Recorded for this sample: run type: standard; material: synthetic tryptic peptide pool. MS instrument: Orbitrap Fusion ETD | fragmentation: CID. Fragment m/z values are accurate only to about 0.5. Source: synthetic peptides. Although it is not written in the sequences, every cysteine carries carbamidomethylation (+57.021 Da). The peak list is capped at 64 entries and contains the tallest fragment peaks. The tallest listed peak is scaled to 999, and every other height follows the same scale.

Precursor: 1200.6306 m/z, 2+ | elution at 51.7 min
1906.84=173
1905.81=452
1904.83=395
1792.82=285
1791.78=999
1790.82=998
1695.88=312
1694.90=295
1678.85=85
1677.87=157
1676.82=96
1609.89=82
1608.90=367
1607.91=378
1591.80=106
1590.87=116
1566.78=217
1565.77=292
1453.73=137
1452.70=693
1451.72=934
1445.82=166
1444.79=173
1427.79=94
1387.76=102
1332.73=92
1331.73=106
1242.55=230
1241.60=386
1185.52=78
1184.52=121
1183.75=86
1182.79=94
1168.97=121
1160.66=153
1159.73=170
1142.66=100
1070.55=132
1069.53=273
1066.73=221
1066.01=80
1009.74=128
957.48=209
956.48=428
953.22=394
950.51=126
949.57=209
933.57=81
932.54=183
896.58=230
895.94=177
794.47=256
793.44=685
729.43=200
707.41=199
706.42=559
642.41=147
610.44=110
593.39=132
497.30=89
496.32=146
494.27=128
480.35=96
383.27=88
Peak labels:
* 383.27 = b4
* 494.27 = y4
* 496.32 = b5
* 593.39 = b6-NH3
* 610.44 = b6
* 706.42 = y6
* 793.44 = y7
* 794.47 = y7 isotope
* 895.94 = y16^2+
* 932.54 = b9-NH3
* 933.57 = b9-NH3 isotope
* 949.57 = b9
* 950.51 = b9 isotope
* 953.22 = y17^2+
* 956.48 = y8
* 957.48 = y8 isotope
* 1009.74 = y18^2+
* 1066.01 = y19^2+
* 1069.53 = y9
* 1070.55 = y9 isotope
* 1142.66 = b11-NH3
* 1159.73 = b11
* 1160.66 = b11 isotope
* 1184.52 = y10
* 1185.52 = y10 isotope
* 1241.60 = y11
* 1242.55 = y11 isotope
* 1331.73 = b13
* 1332.73 = b13 isotope
* 1427.79 = b14-NH3
* 1444.79 = b14
* 1445.82 = b14 isotope
* 1451.72 = y13
* 1452.70 = y13 isotope
* 1565.77 = y14
* 1566.78 = y14 isotope
* 1590.87 = b15-NH3
* 1591.80 = b15-NH3 isotope
* 1607.91 = b15
* 1608.90 = b15 isotope
* 1676.82 = y15-NH3 or b16-H2O
* 1677.87 = b16-NH3
* 1678.85 = b16-NH3 isotope
* 1694.90 = b16
* 1695.88 = b16 isotope
* 1790.82 = y16
* 1791.78 = y16 isotope
* 1904.83 = y17
* 1905.81 = y17 isotope
Rank 1: GLVLINPQNPLGDIYSPDSLM(ox)K - secure
Theoretical neutral mass: 2399.2406 Da | Share of listed intensity explained: 85% | Backbone bonds with an ion: 13 of 21 | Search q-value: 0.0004 | Precursor neutral mass: 2399.247 Da | Stretches of unproven order: G1-V3, P7-Q8, P10-L11, P17-D18, S19-K22